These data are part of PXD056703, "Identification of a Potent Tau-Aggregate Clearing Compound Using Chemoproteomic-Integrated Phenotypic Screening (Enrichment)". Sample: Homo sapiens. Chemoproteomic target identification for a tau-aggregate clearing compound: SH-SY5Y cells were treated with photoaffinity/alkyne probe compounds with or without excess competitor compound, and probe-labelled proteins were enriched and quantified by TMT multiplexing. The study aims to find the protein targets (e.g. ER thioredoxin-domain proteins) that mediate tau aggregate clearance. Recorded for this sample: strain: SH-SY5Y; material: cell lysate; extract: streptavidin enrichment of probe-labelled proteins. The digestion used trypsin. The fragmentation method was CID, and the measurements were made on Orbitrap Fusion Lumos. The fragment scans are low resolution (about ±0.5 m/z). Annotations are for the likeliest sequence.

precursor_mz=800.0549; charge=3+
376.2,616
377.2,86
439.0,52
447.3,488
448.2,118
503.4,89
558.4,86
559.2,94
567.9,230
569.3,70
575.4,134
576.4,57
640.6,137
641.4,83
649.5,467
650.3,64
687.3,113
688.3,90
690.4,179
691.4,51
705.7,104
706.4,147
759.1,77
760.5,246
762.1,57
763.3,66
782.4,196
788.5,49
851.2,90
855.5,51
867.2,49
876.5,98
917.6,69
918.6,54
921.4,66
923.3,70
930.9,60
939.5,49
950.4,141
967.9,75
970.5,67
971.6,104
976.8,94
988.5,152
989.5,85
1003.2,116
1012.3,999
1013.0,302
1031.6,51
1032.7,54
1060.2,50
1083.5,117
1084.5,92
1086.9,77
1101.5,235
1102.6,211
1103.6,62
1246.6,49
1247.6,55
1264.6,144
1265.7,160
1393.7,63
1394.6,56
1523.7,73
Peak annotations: y1 at 376.2, y2 at 447.3, y3 at 575.4, y4 at 690.4, y6 at 876.5, y6^2 at 439.0, y7^2 at 503.4, y8^2 at 567.9, y9^2 at 649.5, y10^2 at 705.7, y13^2 at 921.4, y14^2 at 971.6, y16^2 at 1086.9, b5 at 558.4, b6 at 687.3, b8 at 988.5, b9 at 1101.5, b10 at 1264.6, b11 at 1393.7, b12^2 at 762.1, b16^2 at 976.8, b17^2 at 1012.3, b8-18 at 970.5, b9-18 at 1083.5, b10-18 at 1246.6, y1 M+1 at 377.2, y2 M+1 at 448.2, y3 M+1 at 576.4, y4 M+1 at 691.4, b8 M+1 at 989.5, b9-18 M+1 at 1084.5, b11 M+1 at 1394.6
Top hit: LLTETEDWLYEEGEDQAK(+229.16) (0.99)
Chemical formula: C103[13C]4H161N22[15N]O39
Theoretical neutral mass: 2397.1427 Da
Matched intensity: 63%
Bonds covered: 13 of 17
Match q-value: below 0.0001
Neutral mass: 2397.143 Da
Order not shown by the fragments: T3-E4, D7-W8, G13-E14